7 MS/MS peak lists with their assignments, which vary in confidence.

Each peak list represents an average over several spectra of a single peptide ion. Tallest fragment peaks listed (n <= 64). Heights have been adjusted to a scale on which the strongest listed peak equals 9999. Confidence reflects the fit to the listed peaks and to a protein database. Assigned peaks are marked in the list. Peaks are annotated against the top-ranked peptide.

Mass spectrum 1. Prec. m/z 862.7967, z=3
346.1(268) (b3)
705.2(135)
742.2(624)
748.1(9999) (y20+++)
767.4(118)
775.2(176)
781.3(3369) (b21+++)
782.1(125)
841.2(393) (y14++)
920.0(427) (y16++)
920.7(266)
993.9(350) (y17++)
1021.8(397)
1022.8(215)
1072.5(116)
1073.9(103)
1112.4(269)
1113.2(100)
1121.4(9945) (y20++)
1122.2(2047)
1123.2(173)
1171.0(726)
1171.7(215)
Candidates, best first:
- VFVPTGFSAFPSELLHAPEKWVK, 90%

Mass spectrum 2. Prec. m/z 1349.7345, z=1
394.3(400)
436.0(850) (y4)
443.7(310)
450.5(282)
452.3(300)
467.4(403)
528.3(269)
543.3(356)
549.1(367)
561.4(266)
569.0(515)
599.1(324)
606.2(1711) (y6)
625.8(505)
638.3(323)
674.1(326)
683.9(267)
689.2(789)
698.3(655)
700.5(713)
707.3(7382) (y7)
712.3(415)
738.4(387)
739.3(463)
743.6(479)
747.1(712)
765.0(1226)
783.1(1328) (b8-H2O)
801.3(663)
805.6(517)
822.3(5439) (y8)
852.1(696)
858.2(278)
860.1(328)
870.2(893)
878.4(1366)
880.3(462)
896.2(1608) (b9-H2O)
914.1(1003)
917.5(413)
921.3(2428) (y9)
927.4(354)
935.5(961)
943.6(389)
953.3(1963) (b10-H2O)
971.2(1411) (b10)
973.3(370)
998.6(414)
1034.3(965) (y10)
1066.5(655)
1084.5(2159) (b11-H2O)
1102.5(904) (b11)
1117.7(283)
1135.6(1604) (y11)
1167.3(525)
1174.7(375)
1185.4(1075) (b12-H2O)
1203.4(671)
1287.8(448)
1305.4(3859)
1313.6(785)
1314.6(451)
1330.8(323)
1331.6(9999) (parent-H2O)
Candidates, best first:
- TLTIVDTGIGMTK, 50%
- TLTLVDTGIGMTK, 50%
Leucine and isoleucine cannot be told apart here.

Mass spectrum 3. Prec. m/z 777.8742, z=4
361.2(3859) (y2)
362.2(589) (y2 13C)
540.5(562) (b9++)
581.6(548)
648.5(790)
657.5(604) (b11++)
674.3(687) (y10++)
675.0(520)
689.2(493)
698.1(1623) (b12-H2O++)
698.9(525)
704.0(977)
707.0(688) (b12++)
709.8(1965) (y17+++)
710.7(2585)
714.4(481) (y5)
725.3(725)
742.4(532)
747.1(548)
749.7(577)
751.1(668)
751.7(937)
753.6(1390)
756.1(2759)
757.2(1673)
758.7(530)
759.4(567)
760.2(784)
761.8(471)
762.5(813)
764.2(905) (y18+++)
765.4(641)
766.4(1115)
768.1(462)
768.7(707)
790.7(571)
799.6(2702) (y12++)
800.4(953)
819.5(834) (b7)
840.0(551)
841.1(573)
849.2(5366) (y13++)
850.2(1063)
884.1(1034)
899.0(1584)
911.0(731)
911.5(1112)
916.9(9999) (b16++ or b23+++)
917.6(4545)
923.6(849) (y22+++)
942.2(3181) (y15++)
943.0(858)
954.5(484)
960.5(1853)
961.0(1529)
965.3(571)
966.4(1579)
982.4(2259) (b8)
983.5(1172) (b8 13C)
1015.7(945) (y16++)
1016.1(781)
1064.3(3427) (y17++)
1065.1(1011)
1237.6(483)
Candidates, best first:
- VIQNHLNYPFSVVSYADHFYHTDWR, 99%

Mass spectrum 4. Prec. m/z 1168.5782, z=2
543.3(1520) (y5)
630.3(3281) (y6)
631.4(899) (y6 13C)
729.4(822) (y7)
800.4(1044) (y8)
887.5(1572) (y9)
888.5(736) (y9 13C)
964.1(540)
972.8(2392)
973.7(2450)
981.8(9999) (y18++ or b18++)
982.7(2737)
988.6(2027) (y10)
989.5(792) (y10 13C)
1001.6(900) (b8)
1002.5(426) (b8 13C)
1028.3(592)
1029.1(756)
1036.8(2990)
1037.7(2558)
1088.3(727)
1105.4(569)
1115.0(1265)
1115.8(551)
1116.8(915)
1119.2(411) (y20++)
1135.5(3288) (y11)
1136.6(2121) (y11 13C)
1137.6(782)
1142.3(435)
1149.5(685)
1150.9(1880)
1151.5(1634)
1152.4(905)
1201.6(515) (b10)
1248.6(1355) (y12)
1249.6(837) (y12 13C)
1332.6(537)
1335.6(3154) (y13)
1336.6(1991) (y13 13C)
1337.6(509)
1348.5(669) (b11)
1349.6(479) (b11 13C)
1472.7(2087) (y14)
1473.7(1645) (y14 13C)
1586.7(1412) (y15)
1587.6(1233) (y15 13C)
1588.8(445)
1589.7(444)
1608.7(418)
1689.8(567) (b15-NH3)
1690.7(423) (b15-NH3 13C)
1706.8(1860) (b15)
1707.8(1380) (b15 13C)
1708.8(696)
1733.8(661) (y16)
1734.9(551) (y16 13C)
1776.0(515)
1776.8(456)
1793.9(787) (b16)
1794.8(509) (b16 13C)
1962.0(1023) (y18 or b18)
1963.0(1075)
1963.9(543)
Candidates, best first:
- VFQPMFNHSIFTSAVSPAAER, 99%

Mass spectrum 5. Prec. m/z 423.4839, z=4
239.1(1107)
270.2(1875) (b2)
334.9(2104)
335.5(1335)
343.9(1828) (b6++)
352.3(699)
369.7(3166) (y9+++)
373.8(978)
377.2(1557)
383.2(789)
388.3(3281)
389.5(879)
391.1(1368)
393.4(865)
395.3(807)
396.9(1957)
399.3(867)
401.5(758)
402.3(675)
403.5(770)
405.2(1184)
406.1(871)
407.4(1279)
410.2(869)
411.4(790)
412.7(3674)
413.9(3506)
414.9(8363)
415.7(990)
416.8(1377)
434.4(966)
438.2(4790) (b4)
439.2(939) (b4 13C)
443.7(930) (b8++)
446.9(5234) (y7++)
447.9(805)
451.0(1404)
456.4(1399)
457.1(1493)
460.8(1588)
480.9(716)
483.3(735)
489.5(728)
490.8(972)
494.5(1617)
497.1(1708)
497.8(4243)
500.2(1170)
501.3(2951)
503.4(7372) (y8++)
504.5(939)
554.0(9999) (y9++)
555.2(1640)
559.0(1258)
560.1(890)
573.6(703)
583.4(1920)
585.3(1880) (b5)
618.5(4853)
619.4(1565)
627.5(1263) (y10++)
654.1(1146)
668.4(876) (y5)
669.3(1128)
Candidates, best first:
- RLPAFTLSHLENHR, 99%

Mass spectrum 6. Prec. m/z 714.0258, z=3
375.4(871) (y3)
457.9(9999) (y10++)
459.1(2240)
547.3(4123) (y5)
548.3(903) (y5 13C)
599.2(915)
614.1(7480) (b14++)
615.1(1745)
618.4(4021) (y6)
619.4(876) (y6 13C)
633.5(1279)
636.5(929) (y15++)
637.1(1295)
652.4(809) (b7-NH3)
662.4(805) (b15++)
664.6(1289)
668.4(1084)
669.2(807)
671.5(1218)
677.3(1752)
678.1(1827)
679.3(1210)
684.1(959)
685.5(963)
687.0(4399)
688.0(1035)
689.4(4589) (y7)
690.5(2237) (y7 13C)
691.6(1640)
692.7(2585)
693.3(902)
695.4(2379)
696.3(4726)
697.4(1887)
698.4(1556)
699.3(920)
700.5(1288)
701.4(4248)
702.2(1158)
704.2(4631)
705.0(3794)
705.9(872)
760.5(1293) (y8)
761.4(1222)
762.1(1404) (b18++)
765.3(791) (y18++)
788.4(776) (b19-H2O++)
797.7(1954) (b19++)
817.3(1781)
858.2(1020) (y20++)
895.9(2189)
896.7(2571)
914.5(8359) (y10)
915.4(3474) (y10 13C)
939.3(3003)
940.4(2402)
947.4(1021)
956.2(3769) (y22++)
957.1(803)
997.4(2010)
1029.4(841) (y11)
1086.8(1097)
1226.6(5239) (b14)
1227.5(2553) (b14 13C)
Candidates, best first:
- TKPVSVGEAGGAGDPGAAAGDSLR, 99%

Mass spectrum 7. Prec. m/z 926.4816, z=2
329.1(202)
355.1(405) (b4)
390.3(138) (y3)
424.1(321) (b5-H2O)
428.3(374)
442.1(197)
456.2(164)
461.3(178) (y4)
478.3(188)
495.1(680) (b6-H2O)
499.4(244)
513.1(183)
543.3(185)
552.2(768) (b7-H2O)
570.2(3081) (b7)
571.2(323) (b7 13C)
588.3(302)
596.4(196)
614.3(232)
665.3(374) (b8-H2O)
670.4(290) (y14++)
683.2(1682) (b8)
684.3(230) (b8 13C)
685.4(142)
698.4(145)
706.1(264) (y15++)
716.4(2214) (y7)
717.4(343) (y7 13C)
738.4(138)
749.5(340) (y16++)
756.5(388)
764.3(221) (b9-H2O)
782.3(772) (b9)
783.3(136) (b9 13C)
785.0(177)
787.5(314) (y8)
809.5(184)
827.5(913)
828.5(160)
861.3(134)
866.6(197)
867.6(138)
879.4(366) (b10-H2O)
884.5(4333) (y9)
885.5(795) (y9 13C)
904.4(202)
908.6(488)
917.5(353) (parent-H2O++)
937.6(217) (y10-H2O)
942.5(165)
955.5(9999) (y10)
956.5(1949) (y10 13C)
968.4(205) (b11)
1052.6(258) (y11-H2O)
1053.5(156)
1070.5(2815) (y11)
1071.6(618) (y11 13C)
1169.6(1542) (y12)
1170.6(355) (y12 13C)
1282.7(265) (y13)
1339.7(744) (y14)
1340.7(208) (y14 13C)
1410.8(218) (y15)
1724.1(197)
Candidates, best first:
- Q[Gln->pyro-Glu]TAASAGLVDAPAPSAASRK, 99%

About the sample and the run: Source species: Rattus norvegicus. Precursor fragmentation: CID. MS2 resolution: low (0.5 m/z tolerance).